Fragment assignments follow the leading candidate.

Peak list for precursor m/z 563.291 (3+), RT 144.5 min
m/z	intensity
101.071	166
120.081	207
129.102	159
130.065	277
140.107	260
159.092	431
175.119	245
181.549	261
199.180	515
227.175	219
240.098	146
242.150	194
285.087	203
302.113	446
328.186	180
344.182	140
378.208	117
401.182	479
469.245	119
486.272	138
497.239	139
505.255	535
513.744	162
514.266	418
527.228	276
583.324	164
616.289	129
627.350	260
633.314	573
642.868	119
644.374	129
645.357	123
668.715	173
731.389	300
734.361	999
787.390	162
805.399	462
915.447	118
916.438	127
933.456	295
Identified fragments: 175.119 is y1 +R | 505.255 is y4 +CLN | 633.314 is y5 +Q | 734.361 is y6 +T | 805.399 is y7 +A | 933.456 is y8 +Q | 302.113 is b2 +WD | 401.182 is b3 +V | 514.266 is b4 +L | 627.350 is b5 +I | 616.289 is y5-NH3 | 787.390 is y7-H2O | 915.447 is y8-H2O | 916.438 is y8-NH3 | 486.272 is a4 | 199.180 is internal LI-CO | 227.175 is internal LI | 242.150 is internal IQ | 328.186 is internal DVL | 101.071 is immonium Q | 159.092 is immonium W
Ranked matches:
#1 WDVLIQQATQCLNR: confident
Theoretical neutral mass: 1686.8512 Da | Intensity explained: 67% | Cleavages seen: 10 of 13 | Protein match: Heterogeneous nuclear ribonucleoprotein U-like protein 1 (HNRNPUL1, Q9BUJ2) | Organism: Homo sapiens | Neutral mass: 1686.851 Da | Order not fixed by the main ion series: W1-D2, C11-N13

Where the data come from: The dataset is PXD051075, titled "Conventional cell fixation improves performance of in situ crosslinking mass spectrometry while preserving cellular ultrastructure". The study's record names Escherichia coli and Homo sapiens. Conditions of this sample: strain: A549; material: cells; treatment: 4% formaldehyde fixation; dose: 1 mM labeling reagent; time: 30 min labeling; medium: Ham's F-12K with 10% FBS. The digesting enzyme was trypsin. Fragmentation by HCD; spectra measured on Orbitrap Eclipse.